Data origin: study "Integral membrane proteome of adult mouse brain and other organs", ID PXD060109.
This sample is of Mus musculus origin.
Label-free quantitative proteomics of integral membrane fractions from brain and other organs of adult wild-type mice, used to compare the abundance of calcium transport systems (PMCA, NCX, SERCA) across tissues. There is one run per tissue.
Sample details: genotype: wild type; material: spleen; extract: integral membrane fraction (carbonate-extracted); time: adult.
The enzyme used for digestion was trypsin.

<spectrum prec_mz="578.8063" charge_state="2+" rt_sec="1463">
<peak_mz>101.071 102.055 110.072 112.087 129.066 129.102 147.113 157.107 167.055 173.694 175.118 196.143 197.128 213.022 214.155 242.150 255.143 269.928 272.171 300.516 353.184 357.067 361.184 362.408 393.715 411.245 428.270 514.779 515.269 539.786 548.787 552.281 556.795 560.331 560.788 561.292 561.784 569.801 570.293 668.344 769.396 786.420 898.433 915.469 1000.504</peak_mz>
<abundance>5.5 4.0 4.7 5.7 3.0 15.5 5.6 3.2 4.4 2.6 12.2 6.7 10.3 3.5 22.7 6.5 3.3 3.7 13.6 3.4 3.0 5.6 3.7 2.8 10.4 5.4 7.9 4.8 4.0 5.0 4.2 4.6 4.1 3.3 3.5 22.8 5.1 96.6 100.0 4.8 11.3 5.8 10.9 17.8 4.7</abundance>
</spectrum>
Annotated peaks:
570.293 → prec-NH3²⁺
569.801 → prec-H2O²⁺
214.155 → a2
915.469 → y7
272.171 → y2
175.118 → y1
769.396 → y6-NH3
898.433 → y7-NH3
393.715 → y6²⁺
428.270 → y3
242.150 → b2
786.420 → y6
112.087 → imm R-NH3
101.071 → a1
411.245 → y3-NH3
668.344 → y5-NH3
514.779 → y8²⁺
102.055 → imm E
255.143 → y2-NH3
157.107 → y1-H2O
353.184 → b3-H2O
Candidate sequences: {"QIETQERPR": 0.99}
Chemical formula: C47H81N17O17 | Protein match: Spectrin beta chain, erythrocytic (Sptb, P15508) | Location: 1916-1924 | Protein's organism: Mus musculus | Neutral mass: 1155.598 Da